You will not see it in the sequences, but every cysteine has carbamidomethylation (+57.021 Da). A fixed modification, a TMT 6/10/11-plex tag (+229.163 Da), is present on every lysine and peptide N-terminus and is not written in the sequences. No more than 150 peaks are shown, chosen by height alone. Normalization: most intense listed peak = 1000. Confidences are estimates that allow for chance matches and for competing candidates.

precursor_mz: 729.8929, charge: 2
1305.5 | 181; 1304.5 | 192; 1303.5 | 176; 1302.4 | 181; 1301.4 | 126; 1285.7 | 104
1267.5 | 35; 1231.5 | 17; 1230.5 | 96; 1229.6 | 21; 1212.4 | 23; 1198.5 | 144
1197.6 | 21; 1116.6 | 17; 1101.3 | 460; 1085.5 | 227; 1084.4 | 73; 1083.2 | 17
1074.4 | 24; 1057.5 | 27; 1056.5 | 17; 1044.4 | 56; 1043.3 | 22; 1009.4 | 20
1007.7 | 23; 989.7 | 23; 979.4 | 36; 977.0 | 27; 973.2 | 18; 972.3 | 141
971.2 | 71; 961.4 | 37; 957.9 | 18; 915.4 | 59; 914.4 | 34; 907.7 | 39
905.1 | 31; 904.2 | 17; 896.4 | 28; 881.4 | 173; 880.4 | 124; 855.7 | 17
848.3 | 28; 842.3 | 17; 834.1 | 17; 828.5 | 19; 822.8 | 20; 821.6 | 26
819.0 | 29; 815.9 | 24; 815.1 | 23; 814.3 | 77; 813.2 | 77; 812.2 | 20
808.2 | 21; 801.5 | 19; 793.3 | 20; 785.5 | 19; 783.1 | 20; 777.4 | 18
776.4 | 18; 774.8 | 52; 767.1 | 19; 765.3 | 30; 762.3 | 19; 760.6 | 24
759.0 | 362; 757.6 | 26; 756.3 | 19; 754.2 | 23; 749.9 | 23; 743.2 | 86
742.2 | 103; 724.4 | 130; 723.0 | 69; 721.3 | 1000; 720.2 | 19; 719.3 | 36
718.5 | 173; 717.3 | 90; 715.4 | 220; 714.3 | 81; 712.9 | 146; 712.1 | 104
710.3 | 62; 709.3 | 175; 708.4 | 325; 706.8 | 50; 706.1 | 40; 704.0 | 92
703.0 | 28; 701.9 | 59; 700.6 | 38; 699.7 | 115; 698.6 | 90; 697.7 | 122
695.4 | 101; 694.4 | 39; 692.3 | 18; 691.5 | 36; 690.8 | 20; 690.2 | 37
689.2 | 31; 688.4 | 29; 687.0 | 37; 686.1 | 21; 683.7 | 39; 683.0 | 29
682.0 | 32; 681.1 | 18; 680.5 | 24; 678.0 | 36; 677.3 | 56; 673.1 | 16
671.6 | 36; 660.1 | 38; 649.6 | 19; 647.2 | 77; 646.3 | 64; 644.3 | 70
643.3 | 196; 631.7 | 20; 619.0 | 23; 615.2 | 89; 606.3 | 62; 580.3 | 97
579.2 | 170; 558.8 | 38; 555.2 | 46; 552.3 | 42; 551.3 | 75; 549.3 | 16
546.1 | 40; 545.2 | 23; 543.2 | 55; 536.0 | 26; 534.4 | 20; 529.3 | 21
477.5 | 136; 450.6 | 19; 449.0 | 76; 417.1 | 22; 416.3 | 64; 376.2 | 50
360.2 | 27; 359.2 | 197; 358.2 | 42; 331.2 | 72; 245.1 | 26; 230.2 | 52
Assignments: 721.3 -> prec-H2O 2+, 359.2 -> b1, 579.2 -> b3, 724.4 -> b4-H2O, 880.4 -> y8, 742.2 -> b4, 717.3 -> y7, 714.3 -> a4, 813.2 -> b5, 551.3 -> a3, 1084.4 -> b8, 331.2 -> a1, 646.3 -> y6, 416.3 -> b2, 914.4 -> b6, 896.4 -> b6-H2O, 360.2 -> b1 isotope, 545.2 -> y5, 417.1 -> b2 isotope, 1197.6 -> b9
Possible sequences: {"EGYYATGLLSR": 0.99}
Chemical formula: C63[13C]4H104N15[15N]O20
Explained intensity: 24%
Cleavages seen: 8 of 10
Protein match: CUB and Sushi multiple domains 2 (Csmd2, V9GX34)
Position in protein: 3046-3056
Organism: Mus musculus
Order not fixed by the main ion series: G7-L8, S10-R11

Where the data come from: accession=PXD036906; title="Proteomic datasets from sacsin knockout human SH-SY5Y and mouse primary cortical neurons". In terms of species, the sample is from Mus musculus. Digestion protease: trypsin. For these spectra the fragmentation method was CID. MS2 resolution: low (0.5 m/z tolerance).